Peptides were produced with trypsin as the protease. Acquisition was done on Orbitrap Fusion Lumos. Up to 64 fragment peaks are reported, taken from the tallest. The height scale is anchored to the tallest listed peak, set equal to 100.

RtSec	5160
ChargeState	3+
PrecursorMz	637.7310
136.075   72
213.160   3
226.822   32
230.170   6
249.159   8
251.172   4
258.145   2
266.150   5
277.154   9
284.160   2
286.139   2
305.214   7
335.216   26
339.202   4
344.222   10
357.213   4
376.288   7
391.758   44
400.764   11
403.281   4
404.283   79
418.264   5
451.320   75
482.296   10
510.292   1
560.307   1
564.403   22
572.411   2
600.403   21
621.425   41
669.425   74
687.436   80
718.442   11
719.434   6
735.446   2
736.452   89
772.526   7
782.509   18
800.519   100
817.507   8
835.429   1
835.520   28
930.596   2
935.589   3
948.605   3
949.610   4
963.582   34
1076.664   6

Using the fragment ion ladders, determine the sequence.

The precursor m/z of 637.7310 at charge 3+ translates to a neutral mass of 1910.171 Da.

y ladder (C-terminus first), start = water + proton (19.018):
y1 451.320: +432.302 = K(+304.21)
y2 564.403: +113.083 = L/I
y3 621.425: +57.022 = G
y4 736.452: +115.027 = maybe D
y5 835.520: +99.068 = V
y6 948.605: +113.085 = L/I
Going from the last y ion to the whole peptide (MH+): 962.57 = residues left unassigned

The b series is read from the N-terminus and starts from a proton (1.007):
b1 404.283: +403.276 = V with the terminal +304.21
b3 600.403: +196.120 = possibly P + V
b4 687.436: +87.033 = S
b5 800.519: +113.083 = L/I
b6 963.582: +163.063 = Y
b7 1076.664: +113.082 = L/I

Sequence with mass gaps: [TMTpro]-V<196.120>SLYLV<115.027>GLK[TMTpro]. Leu and Ile weigh the same, so both are written L.

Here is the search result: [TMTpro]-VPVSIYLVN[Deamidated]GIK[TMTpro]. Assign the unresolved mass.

- PV: calculated 196.121, observed 196.120
- N[Deamidated]: calculated 115.027, observed 115.027
The peptide's calculated mass is 1910.174 Da.

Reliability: almost certain, 99%
Peaks accounted for: 451.320 is y1, 564.403 is y2, 621.425 is y3, 736.452 is y4, 835.520 is y5, 418.264 is y5^2+, 948.605 is y6, 404.283 is b1, 600.403 is b3, 687.436 is b4, 800.519 is b5, 963.582 is b6, 1076.664 is b7, 718.442 is y4-H2O, 669.425 is b4-H2O, 782.509 is b5-H2O, 376.288 is a1, 572.411 is a3, 772.526 is a5, 935.589 is a6, 213.160 is LV internal, 249.159 is IY-CO internal, 266.150 is PVS-H2O internal, 277.154 is IY internal, 284.160 is PVS internal, 286.139 is N[Deamidated]GI internal, 560.307 is PVSIY internal, 136.075 is Y immonium, 305.214 is tag ion, 949.610 is y6 13C